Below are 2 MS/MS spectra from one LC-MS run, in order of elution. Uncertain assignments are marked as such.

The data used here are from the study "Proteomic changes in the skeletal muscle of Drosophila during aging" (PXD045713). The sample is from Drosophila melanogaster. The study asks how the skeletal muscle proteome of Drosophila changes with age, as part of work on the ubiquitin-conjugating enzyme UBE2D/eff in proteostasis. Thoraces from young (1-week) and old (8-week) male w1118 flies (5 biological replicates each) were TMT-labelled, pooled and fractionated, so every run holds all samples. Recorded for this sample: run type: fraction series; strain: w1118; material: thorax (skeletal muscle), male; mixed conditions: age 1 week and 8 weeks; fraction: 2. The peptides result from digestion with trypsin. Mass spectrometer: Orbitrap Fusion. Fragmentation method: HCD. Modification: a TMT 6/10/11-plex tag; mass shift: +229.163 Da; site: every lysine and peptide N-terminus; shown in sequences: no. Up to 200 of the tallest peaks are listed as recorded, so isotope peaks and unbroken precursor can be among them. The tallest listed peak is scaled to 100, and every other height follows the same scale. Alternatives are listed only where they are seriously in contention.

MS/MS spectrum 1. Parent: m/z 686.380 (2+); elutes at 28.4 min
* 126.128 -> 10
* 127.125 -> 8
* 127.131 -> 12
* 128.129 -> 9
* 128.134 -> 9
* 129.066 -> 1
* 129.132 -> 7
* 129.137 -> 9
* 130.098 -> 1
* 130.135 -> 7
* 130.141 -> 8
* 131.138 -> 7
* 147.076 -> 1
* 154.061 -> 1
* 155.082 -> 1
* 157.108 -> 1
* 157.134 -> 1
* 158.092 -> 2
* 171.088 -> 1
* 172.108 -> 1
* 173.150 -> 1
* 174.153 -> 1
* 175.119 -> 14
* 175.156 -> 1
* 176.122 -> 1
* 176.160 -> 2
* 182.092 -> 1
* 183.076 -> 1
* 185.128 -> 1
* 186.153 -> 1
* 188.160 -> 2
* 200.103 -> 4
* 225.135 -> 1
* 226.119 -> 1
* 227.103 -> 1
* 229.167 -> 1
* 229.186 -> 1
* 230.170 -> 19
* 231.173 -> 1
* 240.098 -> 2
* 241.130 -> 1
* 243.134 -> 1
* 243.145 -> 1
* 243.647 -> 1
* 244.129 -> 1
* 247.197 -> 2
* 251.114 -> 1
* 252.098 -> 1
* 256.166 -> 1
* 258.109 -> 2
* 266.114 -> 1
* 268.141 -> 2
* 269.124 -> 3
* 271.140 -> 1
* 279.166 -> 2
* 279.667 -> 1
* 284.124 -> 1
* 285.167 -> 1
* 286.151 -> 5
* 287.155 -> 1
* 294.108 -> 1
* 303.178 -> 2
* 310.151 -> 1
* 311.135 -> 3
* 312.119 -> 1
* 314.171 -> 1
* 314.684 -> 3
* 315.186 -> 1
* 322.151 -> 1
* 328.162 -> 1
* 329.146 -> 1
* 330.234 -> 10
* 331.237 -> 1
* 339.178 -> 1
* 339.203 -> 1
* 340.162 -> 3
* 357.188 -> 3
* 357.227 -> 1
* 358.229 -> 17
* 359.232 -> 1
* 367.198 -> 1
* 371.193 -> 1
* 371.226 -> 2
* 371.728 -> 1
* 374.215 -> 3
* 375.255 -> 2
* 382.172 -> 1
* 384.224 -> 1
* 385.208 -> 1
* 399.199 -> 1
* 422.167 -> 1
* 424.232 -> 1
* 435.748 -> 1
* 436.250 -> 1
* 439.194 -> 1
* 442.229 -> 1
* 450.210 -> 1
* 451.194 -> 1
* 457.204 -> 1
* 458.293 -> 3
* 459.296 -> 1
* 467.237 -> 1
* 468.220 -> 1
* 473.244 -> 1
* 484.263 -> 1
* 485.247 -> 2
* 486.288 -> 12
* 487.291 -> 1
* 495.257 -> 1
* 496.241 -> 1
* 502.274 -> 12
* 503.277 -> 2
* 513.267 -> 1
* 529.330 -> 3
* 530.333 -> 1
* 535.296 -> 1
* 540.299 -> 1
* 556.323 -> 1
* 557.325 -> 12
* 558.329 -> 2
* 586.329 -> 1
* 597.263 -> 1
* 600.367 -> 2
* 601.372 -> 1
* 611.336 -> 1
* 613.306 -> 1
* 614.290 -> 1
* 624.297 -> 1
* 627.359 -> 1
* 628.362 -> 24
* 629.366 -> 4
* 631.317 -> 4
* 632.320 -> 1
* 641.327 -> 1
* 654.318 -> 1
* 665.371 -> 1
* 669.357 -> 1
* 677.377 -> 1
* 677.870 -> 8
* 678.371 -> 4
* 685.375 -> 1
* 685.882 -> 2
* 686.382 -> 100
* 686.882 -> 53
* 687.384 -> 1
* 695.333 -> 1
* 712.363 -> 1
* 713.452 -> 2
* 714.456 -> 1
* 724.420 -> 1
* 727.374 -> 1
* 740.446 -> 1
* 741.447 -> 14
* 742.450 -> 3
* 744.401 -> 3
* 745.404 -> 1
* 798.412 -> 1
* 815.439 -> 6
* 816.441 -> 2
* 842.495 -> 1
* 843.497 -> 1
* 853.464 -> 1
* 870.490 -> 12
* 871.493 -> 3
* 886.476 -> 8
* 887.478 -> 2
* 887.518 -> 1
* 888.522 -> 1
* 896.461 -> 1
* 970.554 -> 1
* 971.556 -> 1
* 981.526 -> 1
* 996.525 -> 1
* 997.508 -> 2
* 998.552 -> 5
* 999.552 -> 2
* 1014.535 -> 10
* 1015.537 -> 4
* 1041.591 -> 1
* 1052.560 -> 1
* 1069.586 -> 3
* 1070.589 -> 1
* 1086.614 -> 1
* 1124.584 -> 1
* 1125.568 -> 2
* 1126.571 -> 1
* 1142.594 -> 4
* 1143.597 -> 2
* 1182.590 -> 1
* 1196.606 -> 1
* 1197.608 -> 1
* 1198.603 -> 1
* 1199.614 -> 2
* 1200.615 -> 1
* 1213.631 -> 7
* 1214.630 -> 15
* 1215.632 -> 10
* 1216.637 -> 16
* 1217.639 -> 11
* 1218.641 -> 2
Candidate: QQAAIEQAQR
Match probability: 99%
Next best: none found
Formula: C54[13C]4H99N18[15N]O19
Calculated mass: 1370.7469 Da
Share of listed intensity explained: 79%
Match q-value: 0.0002
Fragment assignments: 175.119 is y1; 303.178 is y2; 374.215 is y3; 502.274 is y4; 631.317 is y5; 744.401 is y6; 815.439 is y7; 886.476 is y8; 1014.535 is y9; 358.229 is b1; 486.288 is b2; 557.325 is b3; 628.362 is b4; 741.447 is b5; 870.490 is b6; 998.552 is b7; 1069.586 is b8; 157.108 is y1-H2O; 158.092 is y1-NH3; 285.167 is y2-H2O; 286.151 is y2-NH3; 357.188 is y3-NH3; 484.263 is y4-H2O; 485.247 is y4-NH3; 613.306 is y5-H2O; 614.290 is y5-NH3; 727.374 is y6-NH3; 798.412 is y7-NH3; 996.525 is y9-H2O; 997.508 is y9-NH3; 540.299 is b3-NH3; 611.336 is b4-NH3; 724.420 is b5-NH3; 853.464 is b6-NH3; 981.526 is b7-NH3; 1052.560 is b8-NH3; 330.234 is a1; 458.293 is a2; 529.330 is a3; 600.367 is a4; 713.452 is a5; 842.495 is a6; 970.554 is a7; 1041.591 is a8; 677.377 is p-H2O²⁺; 677.870 is p-NH3²⁺; 686.382 is p²⁺; 157.134 is AI-CO internal; 172.108 is QA-CO internal; 185.128 is AI internal; 200.103 is QA internal; 240.098 is EQ-H2O internal; 243.134 is IE internal; 256.166 is AAI internal; 258.109 is EQ internal; 271.140 is QAA internal; 311.135 is EQA-H2O internal; 314.171 is AIE internal; 328.162 is QAQ internal; 329.146 is EQA internal; 371.193 is IEQ internal; 384.224 is QAAI internal; 385.208 is AAIE internal; 442.229 is AIEQ internal; 457.204 is EQAQ internal; 230.170 is tag ion; 126.128 is reporter; 127.125 is reporter; 127.131 is reporter; 128.129 is reporter; 128.134 is reporter; 129.132 is reporter; 129.137 is reporter; 130.135 is reporter; 130.141 is reporter; 131.138 is reporter; 176.122 is y1 iso1; 231.173 is tag ion iso1; 287.155 is y2-NH3 iso1; 331.237 is a1 iso1; 359.232 is b1 iso1; 459.296 is a2 iso1; 487.291 is b2 iso1; 503.277 is y4 iso1; 530.333 is a3 iso1; 558.329 is b3 iso1; 601.372 is a4 iso1; 629.366 is b4 iso1; 632.320 is y5 iso1; 678.371 is p-NH3²⁺ iso1; 686.882 is p²⁺ iso1; 687.384 is p²⁺ iso2; 714.456 is a5 iso1; 742.450 is b5 iso1; 745.404 is y6 iso1; 816.441 is y7 iso1; 843.497 is a6 iso1; 871.493 is b6 iso1; 887.478 is y8 iso1; 971.556 is a7 iso1; 999.552 is b7 iso1; 1015.537 is y9 iso1; 1070.589 is b8 iso1

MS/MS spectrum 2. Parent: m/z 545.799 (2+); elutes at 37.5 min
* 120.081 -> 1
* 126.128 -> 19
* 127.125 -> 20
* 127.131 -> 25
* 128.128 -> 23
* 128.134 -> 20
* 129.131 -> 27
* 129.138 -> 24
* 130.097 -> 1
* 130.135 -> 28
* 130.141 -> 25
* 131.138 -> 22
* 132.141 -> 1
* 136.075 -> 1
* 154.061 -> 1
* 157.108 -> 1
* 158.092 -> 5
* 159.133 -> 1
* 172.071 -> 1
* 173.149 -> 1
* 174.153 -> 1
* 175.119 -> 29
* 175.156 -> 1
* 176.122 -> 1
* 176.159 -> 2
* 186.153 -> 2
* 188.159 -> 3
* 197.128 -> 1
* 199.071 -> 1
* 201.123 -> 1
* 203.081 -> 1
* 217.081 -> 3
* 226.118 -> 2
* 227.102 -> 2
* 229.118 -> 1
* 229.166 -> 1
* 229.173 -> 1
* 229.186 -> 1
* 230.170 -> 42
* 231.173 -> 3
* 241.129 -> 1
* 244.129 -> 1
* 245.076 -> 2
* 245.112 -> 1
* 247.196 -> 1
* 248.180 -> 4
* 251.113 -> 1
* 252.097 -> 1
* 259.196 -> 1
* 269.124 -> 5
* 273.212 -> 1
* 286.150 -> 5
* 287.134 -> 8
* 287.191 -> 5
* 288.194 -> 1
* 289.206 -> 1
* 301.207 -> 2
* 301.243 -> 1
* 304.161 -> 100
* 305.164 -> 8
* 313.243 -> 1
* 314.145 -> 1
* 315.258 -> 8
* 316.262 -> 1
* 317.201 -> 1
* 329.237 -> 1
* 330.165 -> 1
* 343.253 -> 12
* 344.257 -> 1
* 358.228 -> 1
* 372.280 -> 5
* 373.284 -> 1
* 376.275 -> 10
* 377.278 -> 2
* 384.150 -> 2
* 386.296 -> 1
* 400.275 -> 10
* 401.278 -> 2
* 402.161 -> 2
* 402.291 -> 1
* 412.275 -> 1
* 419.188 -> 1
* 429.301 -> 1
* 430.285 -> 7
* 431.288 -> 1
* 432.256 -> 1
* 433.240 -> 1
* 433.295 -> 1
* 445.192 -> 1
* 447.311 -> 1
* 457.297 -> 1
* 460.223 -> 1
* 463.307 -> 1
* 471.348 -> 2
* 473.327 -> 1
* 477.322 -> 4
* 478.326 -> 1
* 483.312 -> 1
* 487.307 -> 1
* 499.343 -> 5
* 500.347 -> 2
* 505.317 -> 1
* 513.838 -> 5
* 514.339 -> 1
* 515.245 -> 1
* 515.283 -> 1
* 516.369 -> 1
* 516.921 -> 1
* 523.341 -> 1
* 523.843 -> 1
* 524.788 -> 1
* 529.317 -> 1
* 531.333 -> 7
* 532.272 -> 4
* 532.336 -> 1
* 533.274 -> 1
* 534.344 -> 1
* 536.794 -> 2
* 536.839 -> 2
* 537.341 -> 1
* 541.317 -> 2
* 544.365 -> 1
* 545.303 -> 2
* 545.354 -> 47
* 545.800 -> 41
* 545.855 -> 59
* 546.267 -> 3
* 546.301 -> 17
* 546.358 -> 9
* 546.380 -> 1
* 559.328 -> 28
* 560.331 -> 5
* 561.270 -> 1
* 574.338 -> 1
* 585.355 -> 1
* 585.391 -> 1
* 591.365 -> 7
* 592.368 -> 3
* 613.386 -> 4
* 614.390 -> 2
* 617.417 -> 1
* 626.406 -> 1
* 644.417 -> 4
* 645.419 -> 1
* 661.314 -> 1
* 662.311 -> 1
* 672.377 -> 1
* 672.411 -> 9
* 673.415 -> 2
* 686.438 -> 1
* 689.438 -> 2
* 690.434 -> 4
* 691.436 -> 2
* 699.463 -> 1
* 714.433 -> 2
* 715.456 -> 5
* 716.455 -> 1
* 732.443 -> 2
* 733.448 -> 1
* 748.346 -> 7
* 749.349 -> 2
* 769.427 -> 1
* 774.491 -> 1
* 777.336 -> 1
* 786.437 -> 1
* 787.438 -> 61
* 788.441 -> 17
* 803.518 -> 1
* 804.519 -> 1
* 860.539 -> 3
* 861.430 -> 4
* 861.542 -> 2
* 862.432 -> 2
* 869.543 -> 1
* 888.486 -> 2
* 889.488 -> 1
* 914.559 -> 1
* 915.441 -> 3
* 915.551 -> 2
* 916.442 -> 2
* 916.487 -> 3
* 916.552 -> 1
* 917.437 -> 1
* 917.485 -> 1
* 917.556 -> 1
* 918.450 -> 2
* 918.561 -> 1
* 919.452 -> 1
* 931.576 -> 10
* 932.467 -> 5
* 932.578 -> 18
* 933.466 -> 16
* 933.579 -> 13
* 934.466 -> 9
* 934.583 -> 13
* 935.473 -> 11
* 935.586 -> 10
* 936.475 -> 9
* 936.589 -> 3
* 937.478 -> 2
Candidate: LSEIDER
Match probability: 65%
Next best: LSELDER (confidence 35%)
These differ only by I and L, which have the same mass.
Fragment assignments (first sequence): 175.119 is y1; 304.161 is y2; 419.188 is y3; 532.272 is y4; 661.314 is y5; 748.346 is y6; 343.253 is b1; 430.285 is b2; 559.328 is b3; 672.411 is b4; 787.438 is b5; 916.487 is b6; 157.108 is y1-H2O; 158.092 is y1-NH3; 286.150 is y2-H2O; 287.134 is y2-NH3; 402.161 is y3-NH3; 515.245 is y4-NH3; 412.275 is b2-H2O; 541.317 is b3-H2O; 769.427 is b5-H2O; 315.258 is a1; 402.291 is a2; 531.333 is a3; 644.417 is a4; 888.486 is a6; 536.794 is p-H2O²⁺; 545.800 is p²⁺; 199.071 is SE-H2O internal; 201.123 is ID-CO internal; 217.081 is SE internal; 229.118 is ID internal; 245.076 is DE internal; 330.165 is SEI internal; 445.192 is SEID internal; 230.170 is tag ion; 126.128 is reporter; 127.125 is reporter; 127.131 is reporter; 128.128 is reporter; 128.134 is reporter; 129.131 is reporter; 129.138 is reporter; 130.135 is reporter; 130.141 is reporter; 131.138 is reporter; 132.141 is reporter iso1; 176.122 is y1 iso1; 231.173 is tag ion iso1; 305.164 is y2 iso1; 316.262 is a1 iso1; 344.257 is b1 iso1; 431.288 is b2 iso1; 532.336 is a3 iso1; 533.274 is y4 iso1; 546.301 is p²⁺ iso1; 560.331 is b3 iso1; 645.419 is a4 iso1; 673.415 is b4 iso1; 749.349 is y6 iso1; 788.441 is b5 iso1; 889.488 is a6 iso1; 917.485 is b6 iso1